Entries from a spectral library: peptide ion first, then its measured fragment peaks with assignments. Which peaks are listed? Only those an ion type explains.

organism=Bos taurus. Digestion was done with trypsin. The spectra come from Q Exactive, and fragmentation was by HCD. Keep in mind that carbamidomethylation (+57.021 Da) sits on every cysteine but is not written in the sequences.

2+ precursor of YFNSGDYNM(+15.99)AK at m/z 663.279
147.112 [3] = y1
218.151 [1] = y2
283.144 [50] = a2
311.139 [11] = b2
365.186 [2] = y3
479.230 [3] = y4
578.294 [2] = y5-CH4SO
642.290 [6] = y5
750.346 [5] = y7-CH4SO
757.324 [3] = y6
814.340 [8] = y7
837.375 [33] = y8-CH4SO
883.357 [7] = y8-H2O
901.372 [100] = y8
998.386 [3] = y9-NH3
Match confidence: 99%

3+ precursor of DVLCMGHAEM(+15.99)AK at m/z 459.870
147.113 [23] = y1
187.108 [66] = a2
201.123 [100] = y2-NH3
215.103 [18] = b2
493.714 [10] = y9-CH4SO^2+
525.712 [16] = y9^2+
550.252 [7] = y10-CH4SO^2+
565.263 [7] = y5
582.254 [17] = y10^2+
759.345 [10] = y7
826.383 [8] = y8-CH4SO
890.387 [9] = y8
Match confidence: 99%

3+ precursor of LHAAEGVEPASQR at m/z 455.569
158.092 [11] = y1-NH3
175.119 [40] = y1
251.150 [18] = b2
279.653 [38] = y5^2+
390.211 [19] = y3
393.224 [35] = b4
461.248 [29] = y4
522.266 [12] = b5
558.299 [100] = y5
579.288 [71] = b6
678.358 [28] = b7
Match confidence: 99%